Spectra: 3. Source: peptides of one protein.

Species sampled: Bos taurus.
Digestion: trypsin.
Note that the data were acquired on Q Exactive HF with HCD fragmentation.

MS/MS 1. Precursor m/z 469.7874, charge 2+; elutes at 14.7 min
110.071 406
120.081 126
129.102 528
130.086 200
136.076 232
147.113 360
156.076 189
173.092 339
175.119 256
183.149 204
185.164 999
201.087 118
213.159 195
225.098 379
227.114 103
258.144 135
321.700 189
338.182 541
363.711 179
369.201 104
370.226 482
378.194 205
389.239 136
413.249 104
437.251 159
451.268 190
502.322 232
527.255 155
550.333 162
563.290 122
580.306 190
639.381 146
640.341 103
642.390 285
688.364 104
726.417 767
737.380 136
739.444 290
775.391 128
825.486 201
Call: LVSHLIEK
P(correct): 99%
What each peak is:
110.071 406 H immonium
120.081 126 unknown
129.102 528 y1-H2O
130.086 200 y1-NH3
136.076 232 unknown
147.113 360 y1
156.076 189 unknown
173.092 339 unknown
175.119 256 unknown
183.149 204 unknown
185.164 999 a2
201.087 118 unknown
213.159 195 b2
225.098 379 int(SH)
227.114 103 unknown
258.144 135 y2-H2O
321.700 189 unknown
338.182 541 int(SHL)
363.711 179 y6^2+
369.201 104 unknown
370.226 482 unknown
378.194 205 unknown
389.239 136 y3
413.249 104 y7^2+
437.251 159 b4
451.268 190 int(SHLI)
502.322 232 y4
527.255 155 unknown
550.333 162 b5
563.290 122 unknown
580.306 190 unknown
639.381 146 y5
640.341 103 unknown
642.390 285 unknown
688.364 104 unknown
726.417 767 y6
737.380 136 unknown
739.444 290 unknown
775.391 128 unknown
825.486 201 y7

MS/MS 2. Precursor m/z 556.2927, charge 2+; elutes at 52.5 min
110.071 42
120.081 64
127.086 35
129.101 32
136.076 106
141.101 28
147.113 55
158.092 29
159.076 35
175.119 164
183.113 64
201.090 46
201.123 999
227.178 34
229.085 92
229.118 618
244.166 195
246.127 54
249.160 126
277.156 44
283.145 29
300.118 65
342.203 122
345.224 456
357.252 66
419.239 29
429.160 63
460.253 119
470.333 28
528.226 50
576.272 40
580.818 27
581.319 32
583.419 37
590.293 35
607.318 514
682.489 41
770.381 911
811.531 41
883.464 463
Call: DLLYFDGLR
P(correct): 99%
What each peak is:
110.071 42 unknown
120.081 64 F immonium
127.086 35 unknown
129.101 32 unknown
136.076 106 Y immonium
141.101 28 unknown
147.113 55 unknown
158.092 29 y1-NH3
159.076 35 unknown
175.119 164 y1
183.113 64 unknown
201.090 46 unknown
201.123 999 a2
227.178 34 unknown
229.085 92 unknown
229.118 618 b2
244.166 195 unknown
246.127 54 unknown
249.160 126 int(LY-CO)
277.156 44 int(LY)
283.145 29 unknown
300.118 65 unknown
342.203 122 b3
345.224 456 y3
357.252 66 unknown
419.239 29 unknown
429.160 63 unknown
460.253 119 y4
470.333 28 unknown
528.226 50 unknown
576.272 40 unknown
580.818 27 unknown
581.319 32 unknown
583.419 37 unknown
590.293 35 y5-NH3
607.318 514 y5
682.489 41 unknown
770.381 911 y6
811.531 41 unknown
883.464 463 y7

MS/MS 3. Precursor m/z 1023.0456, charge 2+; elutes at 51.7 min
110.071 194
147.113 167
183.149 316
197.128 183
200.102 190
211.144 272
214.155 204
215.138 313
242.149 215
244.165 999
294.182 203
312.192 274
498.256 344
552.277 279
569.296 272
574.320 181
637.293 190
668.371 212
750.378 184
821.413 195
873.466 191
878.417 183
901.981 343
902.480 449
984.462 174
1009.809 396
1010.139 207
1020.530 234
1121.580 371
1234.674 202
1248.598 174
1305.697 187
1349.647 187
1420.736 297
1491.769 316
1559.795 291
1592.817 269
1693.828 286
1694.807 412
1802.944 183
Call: ELPLTADALTFAEVSKDPK
P(correct): 99%
What each peak is:
110.071 194 unknown
147.113 167 y1
183.149 316 int(LP-CO)
197.128 183 unknown
200.102 190 unknown
211.144 272 int(LP)
214.155 204 unknown
215.138 313 a2
242.149 215 unknown
244.165 999 y2
294.182 203 unknown
312.192 274 a3
498.256 344 int(PLTAD)
552.277 279 unknown
569.296 272 int(PLTADA)
574.320 181 y5
637.293 190 unknown
668.371 212 unknown
750.378 184 unknown
821.413 195 unknown
873.466 191 y8
878.417 183 unknown
901.981 343 y17^2+
902.480 449 y17^2+ 13C
984.462 174 unknown
1009.809 396 unknown
1010.139 207 unknown
1020.530 234 y9
1121.580 371 y10
1234.674 202 y11
1248.598 174 unknown
1305.697 187 y12
1349.647 187 unknown
1420.736 297 y13
1491.769 316 y14
1559.795 291 unknown
1592.817 269 y15
1693.828 286 unknown
1694.807 412 unknown
1802.944 183 y17

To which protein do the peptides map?
Plakophilin-3 (PKP3, Q08DQ0).

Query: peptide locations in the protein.
ELPLTADALTFAEVSKDPK (575-593), LVSHLIEK (692-699), DLLYFDGLR (734-742).

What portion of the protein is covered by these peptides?
36 of its 793 residues (5%).